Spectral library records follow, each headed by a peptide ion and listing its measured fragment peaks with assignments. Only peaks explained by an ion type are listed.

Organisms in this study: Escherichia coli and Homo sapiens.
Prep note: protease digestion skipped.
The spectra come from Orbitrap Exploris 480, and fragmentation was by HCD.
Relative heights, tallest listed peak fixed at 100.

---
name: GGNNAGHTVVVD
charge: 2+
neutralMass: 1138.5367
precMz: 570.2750
ions:
  - x: 110.071
    height: 17
    ann: "immonium H"
  - x: 134.045
    height: 11
    ann: "y1"
  - x: 171.149
    height: 14
    ann: "VV-CO internal"
  - x: 199.144
    height: 12
    ann: "VV internal"
  - x: 229.093
    height: 4
    ann: "b3"
  - x: 233.113
    height: 50
    ann: "y2"
  - x: 395.682
    height: 4
    ann: "b9-H2O^2"
  - x: 396.176
    height: 6
    ann: "b9-NH3^2"
  - x: 404.689
    height: 6
    ann: "b9^2"
  - x: 414.173
    height: 3
    ann: "b5"
  - x: 445.217
    height: 3
    ann: "b10-H2O^2"
  - x: 445.713
    height: 4
    ann: "b10-NH3^2"
  - x: 580.258
    height: 4
    ann: "a7"
  - x: 608.252
    height: 10
    ann: "b7"
  - x: 691.287
    height: 8
    ann: "b8-H2O"
  - x: 692.278
    height: 6
    ann: "b8-NH3"
  - x: 709.296
    height: 17
    ann: "b8"
  - x: 780.377
    height: 8
    ann: "a9"
  - x: 790.359
    height: 29
    ann: "b9-H2O"
  - x: 791.349
    height: 24
    ann: "b9-NH3"
  - x: 808.370
    height: 63
    ann: "b9"
  - x: 879.444
    height: 12
    ann: "a10"
  - x: 889.425
    height: 15
    ann: "b10-H2O"
  - x: 890.413
    height: 23
    ann: "b10-NH3"
  - x: 907.438
    height: 100
    ann: "b10"
  - x: 1006.506
    height: 4
    ann: "b11"
Confidence: high